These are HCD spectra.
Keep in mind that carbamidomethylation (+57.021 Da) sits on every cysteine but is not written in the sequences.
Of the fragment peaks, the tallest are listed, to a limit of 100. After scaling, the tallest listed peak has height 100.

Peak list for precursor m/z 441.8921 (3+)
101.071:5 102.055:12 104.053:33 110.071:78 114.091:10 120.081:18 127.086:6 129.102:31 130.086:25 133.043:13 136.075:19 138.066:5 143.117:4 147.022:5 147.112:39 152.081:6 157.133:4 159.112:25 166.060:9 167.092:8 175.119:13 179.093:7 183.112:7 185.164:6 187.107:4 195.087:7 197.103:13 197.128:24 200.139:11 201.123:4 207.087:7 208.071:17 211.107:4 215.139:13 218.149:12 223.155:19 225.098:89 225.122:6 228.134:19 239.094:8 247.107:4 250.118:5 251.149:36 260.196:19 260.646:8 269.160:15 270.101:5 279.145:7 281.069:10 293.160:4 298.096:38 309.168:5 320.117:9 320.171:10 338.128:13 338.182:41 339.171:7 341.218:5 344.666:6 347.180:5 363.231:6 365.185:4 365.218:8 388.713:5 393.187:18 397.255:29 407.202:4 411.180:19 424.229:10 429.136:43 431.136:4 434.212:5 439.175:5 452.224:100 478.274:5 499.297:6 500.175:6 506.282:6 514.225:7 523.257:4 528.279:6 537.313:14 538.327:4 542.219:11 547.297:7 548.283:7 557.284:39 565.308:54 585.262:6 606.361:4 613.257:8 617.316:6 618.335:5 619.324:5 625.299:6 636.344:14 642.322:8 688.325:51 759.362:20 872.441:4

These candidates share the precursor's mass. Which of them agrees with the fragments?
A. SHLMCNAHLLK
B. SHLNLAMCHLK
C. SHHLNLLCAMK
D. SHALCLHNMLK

Answer: B (SHLNLAMCHLK). Matched b and y ions per candidate: 4 for A, 14 for B, 2 for C and 3 for D.

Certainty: 99%
Identified fragments: 452.224 (b4), 225.098 (b2), 110.071 (imm H), 565.308 (b5), 688.325 (y5), 429.136 (internal-MCH), 338.182 (b3), 557.284 (y4), 147.112 (y1), 298.096 (internal-CH), 251.149 (internal-HL), 104.053 (imm M), 129.102 (y1-H2O), 397.255 (y3), 130.086 (y1-NH3), 759.362 (y6), 228.134 (internal-LN), 223.155 (internal-HL-CO), 260.196 (y2), 411.180 (internal-CHL), 537.313 (a5), 636.344 (b6), 197.103 (a2), 133.043 (imm C(cam)), 200.139 (internal-LN-CO), 542.219 (internal-MCHL), 320.171 (b3-H2O), 424.229 (a4), 279.145 (y4++), 207.087 (b2-H2O), 547.297 (b5-H2O), 548.283 (b5-NH3), 500.175 (internal-AMCH), 344.666 (y5++), 478.274 (internal-HLNL), 434.212 (b4-H2O), 618.335 (b6-H2O), 270.101 (internal-CH-CO), 619.324 (b6-NH3), 341.218 (internal-LNL), 872.441 (y7)